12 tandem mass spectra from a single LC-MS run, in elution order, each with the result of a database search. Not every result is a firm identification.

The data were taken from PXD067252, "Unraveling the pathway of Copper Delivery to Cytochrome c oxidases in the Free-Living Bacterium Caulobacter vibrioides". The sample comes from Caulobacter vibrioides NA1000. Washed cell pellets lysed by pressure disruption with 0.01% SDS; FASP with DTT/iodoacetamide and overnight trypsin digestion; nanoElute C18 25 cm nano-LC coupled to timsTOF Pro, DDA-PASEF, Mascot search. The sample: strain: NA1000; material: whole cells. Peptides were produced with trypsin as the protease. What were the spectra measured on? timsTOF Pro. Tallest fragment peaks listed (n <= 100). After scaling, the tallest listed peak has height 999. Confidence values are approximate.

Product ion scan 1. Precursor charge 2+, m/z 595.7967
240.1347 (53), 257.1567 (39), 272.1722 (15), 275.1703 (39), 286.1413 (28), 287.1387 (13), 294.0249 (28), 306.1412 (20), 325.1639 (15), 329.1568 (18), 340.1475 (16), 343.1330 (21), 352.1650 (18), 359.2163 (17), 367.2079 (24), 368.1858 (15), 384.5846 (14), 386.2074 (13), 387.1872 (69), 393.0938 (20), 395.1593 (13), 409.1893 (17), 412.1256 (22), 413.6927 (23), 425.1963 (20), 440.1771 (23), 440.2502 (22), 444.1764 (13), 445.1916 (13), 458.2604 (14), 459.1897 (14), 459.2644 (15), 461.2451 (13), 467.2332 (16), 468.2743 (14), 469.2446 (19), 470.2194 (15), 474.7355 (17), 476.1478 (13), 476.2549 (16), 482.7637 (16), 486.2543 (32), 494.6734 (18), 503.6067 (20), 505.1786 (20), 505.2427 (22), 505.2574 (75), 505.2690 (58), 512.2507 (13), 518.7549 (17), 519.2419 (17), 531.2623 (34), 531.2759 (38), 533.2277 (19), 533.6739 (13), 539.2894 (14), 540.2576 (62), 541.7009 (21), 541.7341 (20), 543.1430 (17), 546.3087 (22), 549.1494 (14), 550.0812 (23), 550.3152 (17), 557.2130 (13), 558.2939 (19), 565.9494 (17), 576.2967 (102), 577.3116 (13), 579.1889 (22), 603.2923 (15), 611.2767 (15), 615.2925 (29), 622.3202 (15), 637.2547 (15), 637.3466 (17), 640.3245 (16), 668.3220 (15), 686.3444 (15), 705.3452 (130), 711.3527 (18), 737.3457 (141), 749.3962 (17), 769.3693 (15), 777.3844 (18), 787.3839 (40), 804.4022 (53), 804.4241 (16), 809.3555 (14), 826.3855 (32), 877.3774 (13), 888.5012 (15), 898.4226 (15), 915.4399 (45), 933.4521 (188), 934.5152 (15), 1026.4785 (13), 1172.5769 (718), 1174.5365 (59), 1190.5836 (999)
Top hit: Q[Deamidated]KEVEATEQK (prob. 0.99)
PTMs: deamidation on Q1
Annotated peaks: [(275.1703, "y2"), (505.2574, "y4"), (576.2967, "y5"), (705.3452, "y6"), (804.4022, "y7"), (933.4521, "y8"), (467.2332, "y8++"), (531.2759, "y9++"), (387.1872, "b3"), (486.2543, "b4"), (615.2925, "b5"), (686.3444, "b6"), (787.3839, "b7"), (386.2074, "y3-H2O"), (558.2939, "y5-H2O"), (915.4399, "y8-H2O"), (240.1347, "b2-H2O"), (668.3220, "b6-H2O"), (769.3693, "b7-H2O"), (898.4226, "b8-H2O"), (1026.4785, "b9-H2O"), (458.2604, "a4"), (1190.5836, "parent")]

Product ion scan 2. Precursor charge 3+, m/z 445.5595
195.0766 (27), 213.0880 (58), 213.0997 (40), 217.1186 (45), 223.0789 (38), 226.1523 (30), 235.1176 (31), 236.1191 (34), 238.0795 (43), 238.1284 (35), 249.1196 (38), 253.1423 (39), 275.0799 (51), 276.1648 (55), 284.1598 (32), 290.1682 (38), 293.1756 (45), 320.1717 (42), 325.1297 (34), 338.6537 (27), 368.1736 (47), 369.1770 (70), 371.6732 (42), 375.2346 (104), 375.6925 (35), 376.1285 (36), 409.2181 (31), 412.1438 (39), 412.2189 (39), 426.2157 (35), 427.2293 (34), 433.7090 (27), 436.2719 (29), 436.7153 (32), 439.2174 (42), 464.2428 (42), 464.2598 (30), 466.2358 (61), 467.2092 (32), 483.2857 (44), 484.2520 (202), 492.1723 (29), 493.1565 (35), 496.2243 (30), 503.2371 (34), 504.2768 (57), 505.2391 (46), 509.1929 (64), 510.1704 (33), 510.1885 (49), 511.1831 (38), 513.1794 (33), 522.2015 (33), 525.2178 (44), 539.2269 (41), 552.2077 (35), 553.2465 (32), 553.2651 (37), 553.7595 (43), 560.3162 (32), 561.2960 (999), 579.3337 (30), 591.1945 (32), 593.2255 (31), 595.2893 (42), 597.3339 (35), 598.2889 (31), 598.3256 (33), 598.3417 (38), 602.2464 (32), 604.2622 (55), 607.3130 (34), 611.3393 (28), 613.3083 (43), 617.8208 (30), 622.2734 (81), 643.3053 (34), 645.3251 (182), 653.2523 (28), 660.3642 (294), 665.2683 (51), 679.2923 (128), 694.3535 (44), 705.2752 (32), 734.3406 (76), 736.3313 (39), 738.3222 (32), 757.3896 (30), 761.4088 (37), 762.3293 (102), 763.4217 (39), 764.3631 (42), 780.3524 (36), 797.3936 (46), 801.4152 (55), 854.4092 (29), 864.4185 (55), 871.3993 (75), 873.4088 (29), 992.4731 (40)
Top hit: TKPHC[Carbamidomethyl]NIGTIGH (prob. 0.85)
PTMs: carbamidomethylation on C5
Annotated peaks: [(213.0997, "y2"), (427.2293, "y4"), (484.2520, "y5"), (597.3339, "y6"), (871.3993, "y8"), (553.2651, "y10++"), (369.1770, "y10+++"), (464.2598, "b4"), (738.3222, "b6"), (426.2157, "b7++"), (505.2391, "b9++"), (409.2181, "y4-H2O"), (466.2358, "y5-H2O"), (579.3337, "y6-H2O"), (290.1682, "y6-H2O++"), (694.3535, "y7-NH3"), (496.2243, "y9-NH3++"), (992.4731, "b9-NH3")]

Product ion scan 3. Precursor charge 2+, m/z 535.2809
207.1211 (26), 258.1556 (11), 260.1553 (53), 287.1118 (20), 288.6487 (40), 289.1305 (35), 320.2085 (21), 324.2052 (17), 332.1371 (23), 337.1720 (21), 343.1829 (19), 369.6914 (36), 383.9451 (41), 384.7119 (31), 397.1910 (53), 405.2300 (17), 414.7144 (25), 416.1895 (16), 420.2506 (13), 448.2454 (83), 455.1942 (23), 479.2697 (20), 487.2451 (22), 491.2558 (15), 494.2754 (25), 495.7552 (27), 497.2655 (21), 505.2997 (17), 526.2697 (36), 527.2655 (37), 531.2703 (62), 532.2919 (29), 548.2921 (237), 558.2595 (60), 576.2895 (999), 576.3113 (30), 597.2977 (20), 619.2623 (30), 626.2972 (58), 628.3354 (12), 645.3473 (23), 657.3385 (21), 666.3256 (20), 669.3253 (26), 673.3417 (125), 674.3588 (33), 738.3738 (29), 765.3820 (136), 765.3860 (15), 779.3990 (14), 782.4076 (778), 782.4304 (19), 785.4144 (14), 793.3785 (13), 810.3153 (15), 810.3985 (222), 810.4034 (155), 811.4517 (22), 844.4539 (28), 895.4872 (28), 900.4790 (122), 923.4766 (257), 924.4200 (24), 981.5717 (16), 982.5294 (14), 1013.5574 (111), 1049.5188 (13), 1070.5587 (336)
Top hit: RTFGNPHIQ (prob. 0.95)
PTMs: none
Annotated peaks: [(494.2754, "y4"), (258.1556, "b2"), (405.2300, "b3"), (576.2895, "b5"), (288.6487, "b5++"), (673.3417, "b6"), (337.1720, "b6++"), (810.3985, "b7"), (923.4766, "b8"), (793.3785, "b7-NH3"), (397.1910, "b7-NH3++"), (548.2921, "a5"), (645.3473, "a6"), (782.4076, "a7"), (895.4872, "a8"), (526.2697, "parent-H2O++"), (416.1895, "int(FGNP)")]

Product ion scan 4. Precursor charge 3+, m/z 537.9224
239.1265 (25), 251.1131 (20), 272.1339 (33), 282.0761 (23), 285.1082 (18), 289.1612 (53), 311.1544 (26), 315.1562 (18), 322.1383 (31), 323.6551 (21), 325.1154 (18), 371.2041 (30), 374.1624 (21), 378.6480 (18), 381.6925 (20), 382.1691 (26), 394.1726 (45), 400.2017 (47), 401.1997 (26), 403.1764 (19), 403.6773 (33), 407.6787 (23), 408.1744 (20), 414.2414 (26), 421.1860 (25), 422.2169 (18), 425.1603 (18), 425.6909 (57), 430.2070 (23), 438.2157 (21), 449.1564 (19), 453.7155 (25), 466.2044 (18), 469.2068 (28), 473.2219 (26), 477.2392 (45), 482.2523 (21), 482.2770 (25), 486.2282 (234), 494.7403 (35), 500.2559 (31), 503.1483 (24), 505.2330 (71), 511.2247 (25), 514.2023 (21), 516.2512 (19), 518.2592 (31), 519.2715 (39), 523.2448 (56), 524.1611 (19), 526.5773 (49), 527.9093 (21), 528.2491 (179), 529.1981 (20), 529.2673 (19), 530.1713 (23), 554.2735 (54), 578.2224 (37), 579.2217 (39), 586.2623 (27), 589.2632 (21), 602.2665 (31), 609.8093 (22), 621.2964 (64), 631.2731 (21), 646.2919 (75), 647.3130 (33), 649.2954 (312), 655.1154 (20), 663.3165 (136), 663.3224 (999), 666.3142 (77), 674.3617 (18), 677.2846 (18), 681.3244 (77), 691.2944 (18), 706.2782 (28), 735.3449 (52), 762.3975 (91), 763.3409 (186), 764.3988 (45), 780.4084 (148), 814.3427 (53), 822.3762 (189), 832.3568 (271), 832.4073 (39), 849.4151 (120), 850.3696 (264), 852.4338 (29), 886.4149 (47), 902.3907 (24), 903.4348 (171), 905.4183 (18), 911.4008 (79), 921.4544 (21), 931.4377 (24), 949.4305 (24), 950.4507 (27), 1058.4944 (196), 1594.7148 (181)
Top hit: VRDDYNSVYT[Dehydrated]QGGR (prob. 0.90)
PTMs: dehydration on T10
Annotated peaks: [(289.1612, "y3"), (500.2559, "y5"), (663.3224, "y6"), (762.3975, "y7"), (381.6925, "y7++"), (849.4151, "y8"), (371.2041, "b3"), (486.2282, "b4"), (649.2954, "b5"), (763.3409, "b6"), (382.1691, "b6++"), (850.3696, "b7"), (425.6909, "b7++"), (949.4305, "b8"), (272.1339, "y3-NH3"), (400.2017, "y4-NH3"), (482.2523, "y5-H2O"), (646.2919, "y6-NH3"), (323.6551, "y6-NH3++"), (832.4073, "y8-NH3"), (473.2219, "y9-H2O++"), (469.2068, "b4-NH3"), (631.2731, "b5-H2O"), (832.3568, "b7-H2O"), (931.4377, "b8-H2O"), (589.2632, "b10-H2O++"), (621.2964, "a5"), (735.3449, "a6"), (822.3762, "a7")]

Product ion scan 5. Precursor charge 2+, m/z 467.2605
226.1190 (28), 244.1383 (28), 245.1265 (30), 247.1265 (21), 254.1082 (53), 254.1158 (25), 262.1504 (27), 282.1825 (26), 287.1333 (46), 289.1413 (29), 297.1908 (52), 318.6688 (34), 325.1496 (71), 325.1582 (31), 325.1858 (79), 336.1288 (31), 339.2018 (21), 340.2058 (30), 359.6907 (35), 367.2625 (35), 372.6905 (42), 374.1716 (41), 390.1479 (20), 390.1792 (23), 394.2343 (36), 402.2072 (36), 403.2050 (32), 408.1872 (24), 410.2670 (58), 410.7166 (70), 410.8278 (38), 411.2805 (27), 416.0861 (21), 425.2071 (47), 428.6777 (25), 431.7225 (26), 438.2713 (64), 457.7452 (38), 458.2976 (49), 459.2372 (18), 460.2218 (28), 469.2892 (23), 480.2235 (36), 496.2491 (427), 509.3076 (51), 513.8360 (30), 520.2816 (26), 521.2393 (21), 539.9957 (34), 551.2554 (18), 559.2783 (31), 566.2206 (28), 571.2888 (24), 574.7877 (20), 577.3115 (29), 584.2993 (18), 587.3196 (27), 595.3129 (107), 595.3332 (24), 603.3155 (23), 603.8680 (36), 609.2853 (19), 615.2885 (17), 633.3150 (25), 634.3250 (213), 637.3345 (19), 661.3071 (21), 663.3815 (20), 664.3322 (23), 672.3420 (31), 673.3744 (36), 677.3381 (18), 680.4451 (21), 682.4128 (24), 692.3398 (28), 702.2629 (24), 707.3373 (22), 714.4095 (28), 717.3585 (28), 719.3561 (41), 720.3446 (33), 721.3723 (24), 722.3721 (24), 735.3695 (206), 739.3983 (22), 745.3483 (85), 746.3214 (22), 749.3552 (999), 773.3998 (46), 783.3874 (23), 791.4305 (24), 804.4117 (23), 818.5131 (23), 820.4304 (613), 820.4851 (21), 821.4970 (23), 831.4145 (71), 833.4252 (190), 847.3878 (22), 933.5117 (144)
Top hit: IVS[Dehydrated]GVAYSR (prob. 0.25)
Annotated peaks: [(262.1504, "y2"), (425.2071, "y3"), (496.2491, "y4"), (595.3129, "y5"), (721.3723, "y7"), (820.4304, "y8"), (410.7166, "y8++"), (282.1825, "b3"), (339.2018, "b4"), (438.2713, "b5"), (509.3076, "b6"), (244.1383, "y2-H2O"), (245.1265, "y2-NH3"), (408.1872, "y3-NH3"), (577.3115, "y5-H2O"), (634.3250, "y6-H2O"), (402.2072, "y8-NH3++"), (933.5117, "parent"), (226.1190, "int(VS[Dehydrated]G)"), (325.1858, "int(VS[Dehydrated]GV)")]

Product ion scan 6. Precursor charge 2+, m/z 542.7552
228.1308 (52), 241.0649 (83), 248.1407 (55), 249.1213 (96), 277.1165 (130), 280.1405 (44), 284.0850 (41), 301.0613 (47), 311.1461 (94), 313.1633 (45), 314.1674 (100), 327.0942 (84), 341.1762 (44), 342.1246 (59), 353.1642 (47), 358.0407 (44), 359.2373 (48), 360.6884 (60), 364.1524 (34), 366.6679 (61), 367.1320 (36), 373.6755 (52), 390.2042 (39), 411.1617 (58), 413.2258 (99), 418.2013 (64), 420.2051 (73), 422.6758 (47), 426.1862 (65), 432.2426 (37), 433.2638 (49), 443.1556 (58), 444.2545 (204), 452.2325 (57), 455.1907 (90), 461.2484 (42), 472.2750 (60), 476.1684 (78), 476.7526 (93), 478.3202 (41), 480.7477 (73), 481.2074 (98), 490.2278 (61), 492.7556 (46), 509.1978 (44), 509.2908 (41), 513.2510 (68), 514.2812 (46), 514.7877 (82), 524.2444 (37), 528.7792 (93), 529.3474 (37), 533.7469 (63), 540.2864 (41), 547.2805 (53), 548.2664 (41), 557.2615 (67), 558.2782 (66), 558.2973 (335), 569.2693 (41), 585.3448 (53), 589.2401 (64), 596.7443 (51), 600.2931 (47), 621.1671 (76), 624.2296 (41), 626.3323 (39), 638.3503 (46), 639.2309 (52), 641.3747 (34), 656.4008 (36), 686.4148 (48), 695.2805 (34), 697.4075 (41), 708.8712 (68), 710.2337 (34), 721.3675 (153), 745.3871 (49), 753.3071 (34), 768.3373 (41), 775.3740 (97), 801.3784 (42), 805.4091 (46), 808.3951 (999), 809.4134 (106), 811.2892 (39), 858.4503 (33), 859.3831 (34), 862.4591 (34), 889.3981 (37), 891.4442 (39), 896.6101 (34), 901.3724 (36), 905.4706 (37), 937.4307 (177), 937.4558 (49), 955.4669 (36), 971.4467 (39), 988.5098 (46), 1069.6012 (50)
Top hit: FESYNPATR (prob. 0.99)
PTMs: none
Annotated peaks: [(444.2545, "y4"), (558.2973, "y5"), (721.3675, "y6"), (808.3951, "y7"), (937.4307, "y8"), (277.1165, "b2"), (364.1524, "b3"), (540.2864, "y5-H2O"), (509.1978, "b4-H2O"), (624.2296, "b5-NH3"), (249.1213, "a2"), (533.7469, "parent-H2O++")]

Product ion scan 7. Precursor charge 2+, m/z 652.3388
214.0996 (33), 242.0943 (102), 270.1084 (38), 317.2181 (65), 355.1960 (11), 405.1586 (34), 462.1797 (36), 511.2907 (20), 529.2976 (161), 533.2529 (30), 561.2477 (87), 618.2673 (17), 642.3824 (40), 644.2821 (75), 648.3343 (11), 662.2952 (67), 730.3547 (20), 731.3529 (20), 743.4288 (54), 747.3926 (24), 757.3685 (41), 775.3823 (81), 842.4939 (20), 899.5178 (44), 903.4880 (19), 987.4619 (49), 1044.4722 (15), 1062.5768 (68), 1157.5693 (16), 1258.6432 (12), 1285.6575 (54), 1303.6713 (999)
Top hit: no reliable match

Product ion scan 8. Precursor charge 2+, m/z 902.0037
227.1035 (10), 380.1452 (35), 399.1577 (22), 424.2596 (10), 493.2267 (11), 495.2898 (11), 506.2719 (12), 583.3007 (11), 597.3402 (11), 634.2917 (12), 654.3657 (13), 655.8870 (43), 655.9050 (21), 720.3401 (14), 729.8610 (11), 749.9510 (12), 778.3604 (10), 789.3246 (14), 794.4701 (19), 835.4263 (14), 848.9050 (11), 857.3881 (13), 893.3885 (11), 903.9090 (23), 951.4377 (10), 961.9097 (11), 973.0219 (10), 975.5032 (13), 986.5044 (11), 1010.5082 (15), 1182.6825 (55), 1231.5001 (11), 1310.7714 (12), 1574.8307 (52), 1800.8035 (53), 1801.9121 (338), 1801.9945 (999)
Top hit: SQ[Deamidated]YIKPDLVNVVTLGR (prob. 0.55)
Annotated peaks: [(1182.6825, "y11"), (1310.7714, "y12"), (655.8870, "y12++"), (380.1452, "b3"), (493.2267, "b4")]

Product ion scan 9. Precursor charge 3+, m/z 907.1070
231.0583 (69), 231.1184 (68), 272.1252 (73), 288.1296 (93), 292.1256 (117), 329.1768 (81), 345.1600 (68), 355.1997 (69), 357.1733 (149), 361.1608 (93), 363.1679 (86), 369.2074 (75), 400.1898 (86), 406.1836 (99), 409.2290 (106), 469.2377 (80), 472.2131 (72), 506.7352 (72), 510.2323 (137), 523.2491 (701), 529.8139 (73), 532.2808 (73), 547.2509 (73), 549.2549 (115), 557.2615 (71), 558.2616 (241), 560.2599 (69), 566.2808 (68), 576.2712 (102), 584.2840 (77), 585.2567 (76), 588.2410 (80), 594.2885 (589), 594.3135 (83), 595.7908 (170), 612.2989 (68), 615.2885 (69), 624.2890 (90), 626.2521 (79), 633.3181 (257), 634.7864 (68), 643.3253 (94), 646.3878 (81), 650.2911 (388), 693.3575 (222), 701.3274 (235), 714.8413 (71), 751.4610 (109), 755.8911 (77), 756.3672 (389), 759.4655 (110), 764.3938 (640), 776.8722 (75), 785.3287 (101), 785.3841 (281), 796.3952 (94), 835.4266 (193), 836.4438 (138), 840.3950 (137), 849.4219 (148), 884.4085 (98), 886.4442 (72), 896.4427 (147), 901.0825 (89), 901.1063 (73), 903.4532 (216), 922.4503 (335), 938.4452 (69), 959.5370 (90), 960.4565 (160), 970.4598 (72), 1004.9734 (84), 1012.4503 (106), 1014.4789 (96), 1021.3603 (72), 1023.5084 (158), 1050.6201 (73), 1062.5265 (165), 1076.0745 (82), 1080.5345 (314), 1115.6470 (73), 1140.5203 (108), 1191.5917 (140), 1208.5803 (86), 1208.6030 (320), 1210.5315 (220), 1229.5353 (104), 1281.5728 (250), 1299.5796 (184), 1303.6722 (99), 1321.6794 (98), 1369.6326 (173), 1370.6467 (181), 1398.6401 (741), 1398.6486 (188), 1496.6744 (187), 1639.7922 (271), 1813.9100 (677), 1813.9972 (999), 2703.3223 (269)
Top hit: LPTTGYDTYTDAVLGAGTSAAVAN[Deamidated]GFGK (prob. 0.85)
PTMs: deamidation on N24
Annotated peaks: [(523.2491, "y5"), (594.2885, "y6"), (693.3575, "y7"), (764.3938, "y8"), (835.4266, "y9"), (922.4503, "y10"), (1023.5084, "y11"), (1080.5345, "y12"), (1208.5803, "y14"), (1321.6794, "y15"), (633.3181, "b6"), (1012.4503, "b9"), (1299.5796, "b12"), (1398.6401, "b13"), (1639.7922, "b16"), (1062.5265, "y12-H2O"), (595.7908, "y14-H2O++"), (1303.6722, "y15-H2O"), (1210.5315, "b11-H2O"), (1281.5728, "b12-H2O"), (1370.6467, "a13"), (901.1063, "parent-H2O+++"), (357.1733, "int(PTTG)")]

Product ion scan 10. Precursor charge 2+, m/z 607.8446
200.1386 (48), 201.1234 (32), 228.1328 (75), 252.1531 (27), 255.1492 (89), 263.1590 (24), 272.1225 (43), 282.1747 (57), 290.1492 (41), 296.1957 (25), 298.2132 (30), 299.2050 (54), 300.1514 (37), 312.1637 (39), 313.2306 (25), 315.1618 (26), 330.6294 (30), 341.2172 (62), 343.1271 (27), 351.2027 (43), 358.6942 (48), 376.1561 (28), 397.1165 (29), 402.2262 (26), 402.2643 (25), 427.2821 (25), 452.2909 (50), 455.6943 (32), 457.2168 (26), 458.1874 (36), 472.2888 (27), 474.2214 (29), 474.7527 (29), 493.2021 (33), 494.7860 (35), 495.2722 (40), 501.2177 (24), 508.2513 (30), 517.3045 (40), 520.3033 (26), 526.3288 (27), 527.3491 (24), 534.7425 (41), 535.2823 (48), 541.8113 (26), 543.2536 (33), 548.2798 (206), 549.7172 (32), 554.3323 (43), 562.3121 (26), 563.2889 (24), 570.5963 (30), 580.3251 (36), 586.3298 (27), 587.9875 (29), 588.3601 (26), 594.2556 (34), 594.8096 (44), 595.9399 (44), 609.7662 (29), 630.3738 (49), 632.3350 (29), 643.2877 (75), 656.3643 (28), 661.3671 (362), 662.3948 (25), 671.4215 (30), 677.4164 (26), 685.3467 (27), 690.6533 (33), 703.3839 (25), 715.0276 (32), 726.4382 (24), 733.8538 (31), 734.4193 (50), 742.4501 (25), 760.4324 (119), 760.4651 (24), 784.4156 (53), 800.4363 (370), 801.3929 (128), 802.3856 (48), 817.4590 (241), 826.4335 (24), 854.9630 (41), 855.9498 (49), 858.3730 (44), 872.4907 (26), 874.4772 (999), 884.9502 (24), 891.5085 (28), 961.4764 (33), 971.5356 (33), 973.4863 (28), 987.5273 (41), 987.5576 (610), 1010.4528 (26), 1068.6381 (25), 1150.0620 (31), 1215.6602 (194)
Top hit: NILGGVIFREP (prob. 0.99)
PTMs: none
Annotated peaks: [(548.2798, "y4"), (661.3671, "y5"), (760.4324, "y6"), (817.4590, "y7"), (874.4772, "y8"), (987.5576, "y9"), (228.1328, "b2"), (341.2172, "b3"), (554.3323, "b6"), (800.4363, "y7-NH3"), (200.1386, "a2")]

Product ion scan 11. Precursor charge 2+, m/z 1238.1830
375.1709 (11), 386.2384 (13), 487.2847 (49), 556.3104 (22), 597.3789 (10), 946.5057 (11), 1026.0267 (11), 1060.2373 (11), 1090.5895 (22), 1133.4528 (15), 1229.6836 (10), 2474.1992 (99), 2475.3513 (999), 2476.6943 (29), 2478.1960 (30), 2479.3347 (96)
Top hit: GVTKPIVLDVTFNGVGSGFVPGSVK with an M+1 precursor (prob. 0.35); else GVTKPIVLDVTFN[Deamidated]GVGSGFVPGSVK (prob. 0.25)
Annotated peaks, assuming the first: [(487.2847, "y5"), (1090.5895, "y12"), (386.2384, "b4")]

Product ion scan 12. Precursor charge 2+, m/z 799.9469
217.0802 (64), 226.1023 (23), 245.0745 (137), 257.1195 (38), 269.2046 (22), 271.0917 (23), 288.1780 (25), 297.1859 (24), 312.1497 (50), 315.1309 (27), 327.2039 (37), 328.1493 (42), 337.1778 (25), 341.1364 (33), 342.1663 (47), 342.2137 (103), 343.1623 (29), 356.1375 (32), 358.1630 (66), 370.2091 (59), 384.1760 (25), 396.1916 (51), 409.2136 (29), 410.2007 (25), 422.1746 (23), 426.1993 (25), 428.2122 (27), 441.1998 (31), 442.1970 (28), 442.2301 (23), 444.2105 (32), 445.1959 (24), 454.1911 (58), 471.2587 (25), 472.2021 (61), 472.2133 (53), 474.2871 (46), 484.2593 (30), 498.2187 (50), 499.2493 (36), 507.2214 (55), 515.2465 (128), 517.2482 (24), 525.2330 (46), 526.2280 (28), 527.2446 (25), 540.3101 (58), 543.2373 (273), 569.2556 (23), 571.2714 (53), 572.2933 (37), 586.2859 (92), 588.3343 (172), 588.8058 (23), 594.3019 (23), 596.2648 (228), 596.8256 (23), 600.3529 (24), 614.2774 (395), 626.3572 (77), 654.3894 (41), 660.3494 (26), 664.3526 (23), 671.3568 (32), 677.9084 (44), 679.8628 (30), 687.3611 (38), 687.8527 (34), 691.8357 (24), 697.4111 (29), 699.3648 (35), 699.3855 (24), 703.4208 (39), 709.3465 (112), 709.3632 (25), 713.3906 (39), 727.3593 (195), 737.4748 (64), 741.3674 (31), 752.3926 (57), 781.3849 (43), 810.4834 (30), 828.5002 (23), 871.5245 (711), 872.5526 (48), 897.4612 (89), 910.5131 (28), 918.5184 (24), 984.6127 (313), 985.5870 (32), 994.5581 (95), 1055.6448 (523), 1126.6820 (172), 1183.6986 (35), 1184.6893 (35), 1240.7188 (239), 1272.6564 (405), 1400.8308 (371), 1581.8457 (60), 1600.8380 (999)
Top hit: DELGGAAIAVINDLVK with an M+1 precursor (prob. 0.99)
PTMs: none
Annotated peaks: [(474.2871, "y4"), (588.3343, "y5"), (871.5245, "y8"), (984.6127, "y9"), (1055.6448, "y10"), (1126.6820, "y11"), (1183.6986, "y12"), (1240.7188, "y13"), (245.0745, "b2"), (358.1630, "b3"), (472.2021, "b5"), (543.2373, "b6"), (614.2774, "b7"), (727.3593, "b8"), (897.4612, "b10"), (454.1911, "b5-H2O"), (525.2330, "b6-H2O"), (596.2648, "b7-H2O"), (709.3465, "b8-H2O"), (217.0802, "a2"), (444.2105, "a5"), (515.2465, "a6"), (699.3648, "a8"), (327.2039, "int(VIN)"), (343.1623, "int(IND)"), (442.2301, "int(VIND)")]